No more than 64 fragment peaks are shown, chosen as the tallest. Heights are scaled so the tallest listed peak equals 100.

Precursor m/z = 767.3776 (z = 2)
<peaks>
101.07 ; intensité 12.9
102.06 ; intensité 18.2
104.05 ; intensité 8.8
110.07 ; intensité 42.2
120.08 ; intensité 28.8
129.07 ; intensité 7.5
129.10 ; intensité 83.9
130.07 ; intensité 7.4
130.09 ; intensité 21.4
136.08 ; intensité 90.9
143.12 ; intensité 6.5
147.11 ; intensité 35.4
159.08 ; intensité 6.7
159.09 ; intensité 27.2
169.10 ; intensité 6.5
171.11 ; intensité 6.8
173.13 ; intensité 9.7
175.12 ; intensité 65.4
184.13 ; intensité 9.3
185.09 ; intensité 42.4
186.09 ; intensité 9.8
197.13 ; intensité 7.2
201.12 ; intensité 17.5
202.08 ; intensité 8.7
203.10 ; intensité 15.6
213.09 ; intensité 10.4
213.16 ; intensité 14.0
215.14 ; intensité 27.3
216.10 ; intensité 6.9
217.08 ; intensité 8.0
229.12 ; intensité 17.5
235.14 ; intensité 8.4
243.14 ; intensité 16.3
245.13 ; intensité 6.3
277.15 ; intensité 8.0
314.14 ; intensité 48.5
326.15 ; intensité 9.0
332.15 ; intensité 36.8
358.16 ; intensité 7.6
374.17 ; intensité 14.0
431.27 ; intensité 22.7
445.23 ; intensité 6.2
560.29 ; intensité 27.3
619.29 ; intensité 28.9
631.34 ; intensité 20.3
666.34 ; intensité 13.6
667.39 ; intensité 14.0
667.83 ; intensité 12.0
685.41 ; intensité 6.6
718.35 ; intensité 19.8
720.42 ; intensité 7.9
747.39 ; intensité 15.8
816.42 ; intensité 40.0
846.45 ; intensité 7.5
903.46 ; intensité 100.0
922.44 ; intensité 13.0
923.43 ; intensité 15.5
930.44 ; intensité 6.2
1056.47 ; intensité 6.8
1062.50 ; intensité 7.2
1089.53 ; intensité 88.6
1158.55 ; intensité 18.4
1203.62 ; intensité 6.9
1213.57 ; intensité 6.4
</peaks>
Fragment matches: 147.11 (y(1)) | 431.27 (y(4)) | 631.34 (y(6)) | 816.42 (y(8)) | 903.46 (y(9)) | 1089.53 (y(10)) | 666.34 (y(12)^2+) | 203.10 (b(2)) | 332.15 (b(3)) | 445.23 (b(4)) | 718.35 (b(6)) | 129.10 (y(1)-H2O) | 130.09 (y(1)-NH3) | 185.09 (b(2)-H2O) | 314.14 (b(3)-H2O) | 186.09 (int(GQ)) | 215.14 (int(EL-CO)) | 243.14 (int(EL)) | 101.07 (immonium Q) | 102.06 (immonium E) | 159.09 (immonium W)
Candidates, best first:
  TTELWSGQAEGQVK: very high, 99%
Mods: none; Formula: C66H104N18O24; Theoretical neutral mass: 1532.7471 Da; Precursor error: -4.2 ppm; Backbone bonds with an ion: 8 of 13; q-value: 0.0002; Source protein: Expression site-associated gene (ESAG) protein, putative (Tb05.25N21.370, Q57XG8); Position in protein: 178-191; Protein's organism: Trypanosoma brucei; Observed mass: 1532.741 Da

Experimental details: Sample: Trypanosoma brucei. Experimental condition: material: cells; time: bloodstream form. Digestion enzyme: trypsin. Acquisition was done on Q Exactive. These are deconvoluted peaks, so an ion of higher charge, the precursor included, can appear at its 1+ m/z.